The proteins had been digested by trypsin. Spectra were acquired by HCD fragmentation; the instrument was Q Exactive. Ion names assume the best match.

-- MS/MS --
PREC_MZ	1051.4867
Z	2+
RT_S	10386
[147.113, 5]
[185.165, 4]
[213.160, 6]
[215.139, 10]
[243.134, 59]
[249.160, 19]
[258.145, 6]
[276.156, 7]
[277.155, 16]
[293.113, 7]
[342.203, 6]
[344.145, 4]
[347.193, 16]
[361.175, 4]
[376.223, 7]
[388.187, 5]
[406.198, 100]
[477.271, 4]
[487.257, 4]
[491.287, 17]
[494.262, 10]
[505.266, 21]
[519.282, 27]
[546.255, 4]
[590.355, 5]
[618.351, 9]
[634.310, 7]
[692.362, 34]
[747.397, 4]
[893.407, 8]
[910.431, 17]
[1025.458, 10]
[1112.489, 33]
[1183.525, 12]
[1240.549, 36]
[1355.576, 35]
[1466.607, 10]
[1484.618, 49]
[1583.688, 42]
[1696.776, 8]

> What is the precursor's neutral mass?
2100.959 Da = 2 × (m/z − 1.00728).

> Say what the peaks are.
147.11: y_1
185.17: int IV-CO
213.16: int IV
215.14: a_2
243.13: b_2
249.16: int YI-CO
258.15: y_2-H2O
276.16: y_2
277.16: int YI
293.11: int EY
342.20: int IVE
344.15: int VED
347.19: y_3
376.22: int YIV
388.19: b_3-H2O
406.20: b_3
491.29: a_4
494.26: y_4
505.27: int EYIV
519.28: b_4
546.26: int PTFAE
590.36: a_5
618.35: b_5
692.36: y_6
747.40: b_6
893.41: y_7-NH3
910.43: y_7
1025.46: y_8
1112.49: y_9
1183.53: y_10
1240.55: y_11
1355.58: y_12
1466.61: y_13-H2O
1484.62: y_13
1583.69: y_14
1696.78: y_15

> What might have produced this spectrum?
IEYIVEDGASDW(diox)PTFAEK (prob. 90%)

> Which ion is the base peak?
The ion observed at m/z 406.198 is b_3. It represents the first 3 residues (IEY), charge 1+.